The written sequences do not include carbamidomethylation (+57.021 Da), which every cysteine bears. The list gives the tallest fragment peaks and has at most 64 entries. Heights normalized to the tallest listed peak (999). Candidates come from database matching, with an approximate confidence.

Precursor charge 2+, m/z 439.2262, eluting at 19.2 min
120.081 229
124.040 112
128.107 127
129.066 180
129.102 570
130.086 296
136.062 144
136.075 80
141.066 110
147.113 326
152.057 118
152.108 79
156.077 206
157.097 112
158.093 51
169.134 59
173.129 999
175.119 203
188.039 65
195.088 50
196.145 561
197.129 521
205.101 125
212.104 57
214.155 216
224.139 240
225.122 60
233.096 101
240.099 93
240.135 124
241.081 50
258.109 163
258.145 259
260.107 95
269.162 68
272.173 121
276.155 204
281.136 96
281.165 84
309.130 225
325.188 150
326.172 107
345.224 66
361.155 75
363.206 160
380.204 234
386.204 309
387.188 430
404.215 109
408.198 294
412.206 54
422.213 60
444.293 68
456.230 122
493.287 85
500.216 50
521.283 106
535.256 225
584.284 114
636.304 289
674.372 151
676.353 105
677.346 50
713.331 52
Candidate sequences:
- QLTMQEK - confident
Formula: C36H64N10O13S
Precursor error: +0.4 ppm
Explained intensity: 38%
Protein match: Outer membrane protein TolC (tolC, B4EW37)
Neutral mass: 876.438 Da
Residues whose order the peaks leave open: Q1-L2
Interpreted peaks: y1-H2O 129.10 | y1-NH3 130.09 | y1 147.11 | a2 214.16 | b2-H2O 224.14 | b2-NH3 225.12 | y2-H2O 258.15 | y2 276.16 | b3-H2O 325.19 | b3-NH3 326.17 | int. TMQ 361.16 | y3-H2O 386.20 | y3-NH3 387.19 | y3 404.22 | b4-H2O 456.23 | y4 535.26 | b5-H2O 584.28 | y5 636.30 | b6-H2O 713.33

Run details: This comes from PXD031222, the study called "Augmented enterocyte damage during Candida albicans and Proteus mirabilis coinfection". Organisms in this study: Candida albicans and Proteus mirabilis HI4320. Conditions of this sample: strain: HI4320; medium: KBM cell culture medium; treatment: none (unconditioned medium); time: 5 h. Proteins were cut into peptides with trypsin. Instrument: Q Exactive HF.